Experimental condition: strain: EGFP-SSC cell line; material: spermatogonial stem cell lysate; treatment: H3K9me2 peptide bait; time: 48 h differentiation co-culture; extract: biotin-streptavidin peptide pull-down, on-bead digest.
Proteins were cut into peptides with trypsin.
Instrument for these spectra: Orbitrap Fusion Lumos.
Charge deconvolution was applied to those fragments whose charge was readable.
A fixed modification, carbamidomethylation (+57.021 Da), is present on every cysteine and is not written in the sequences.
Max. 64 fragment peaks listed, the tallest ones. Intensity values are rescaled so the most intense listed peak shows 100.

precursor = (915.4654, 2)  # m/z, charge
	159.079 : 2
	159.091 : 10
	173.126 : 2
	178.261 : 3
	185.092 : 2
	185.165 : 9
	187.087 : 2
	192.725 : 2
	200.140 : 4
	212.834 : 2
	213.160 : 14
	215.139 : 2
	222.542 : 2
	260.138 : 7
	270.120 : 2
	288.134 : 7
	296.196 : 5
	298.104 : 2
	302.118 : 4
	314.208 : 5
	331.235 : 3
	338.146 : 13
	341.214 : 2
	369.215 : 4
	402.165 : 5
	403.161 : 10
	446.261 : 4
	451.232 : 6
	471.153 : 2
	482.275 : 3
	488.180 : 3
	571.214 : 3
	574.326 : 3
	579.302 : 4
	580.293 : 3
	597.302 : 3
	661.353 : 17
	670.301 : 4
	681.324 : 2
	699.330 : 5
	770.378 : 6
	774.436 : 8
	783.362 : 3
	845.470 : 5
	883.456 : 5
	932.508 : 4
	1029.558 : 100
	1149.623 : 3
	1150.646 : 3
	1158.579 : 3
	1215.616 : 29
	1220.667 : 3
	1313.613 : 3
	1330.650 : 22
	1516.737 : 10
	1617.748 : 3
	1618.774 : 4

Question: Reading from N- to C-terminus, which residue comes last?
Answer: K (lysine).

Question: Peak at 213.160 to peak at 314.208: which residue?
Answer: Subtraction gives 101.048, which matches the residue mass of threonine (T) (101.048).

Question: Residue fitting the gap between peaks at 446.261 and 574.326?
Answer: Spacing 128.065 -> glutamine (Q), residue mass 128.059.

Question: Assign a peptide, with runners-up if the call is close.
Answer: VLTWDGEPSAISQDAIK
Est. probability: 99%

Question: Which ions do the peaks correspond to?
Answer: 159.09 is immonium W, 185.09 is int PS, 185.17 is a(2)+, 213.16 is b(2)+, 215.14 is int LT, 260.14 is int TW-CO, 288.13 is int TW, 296.20 is b(3)-H2O+, 314.21 is b(3)+, 331.24 is y(3)+, 369.22 is int PSAI, 402.17 is int SQDA, 403.16 is int TWD, 446.26 is y(4)+, 482.28 is b(4)-H2O+, 488.18 is int WDGE, 574.33 is y(5)+, 597.30 is b(5)-H2O+, 661.35 is y(6)+, 774.44 is y(7)+, 783.36 is b(7)-H2O+, 845.47 is y(8)+, 932.51 is y(9)+, 1029.56 is y(10)+, 1215.62 is y(12)+, 1313.61 is y(13)-NH3+, 1330.65 is y(13)+, 1516.74 is y(14)+

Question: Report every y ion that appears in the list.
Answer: y3, y4, y5, y6, y7, y8, y9, y10, y12, y13 and y14.

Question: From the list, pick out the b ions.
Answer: b2 and b3.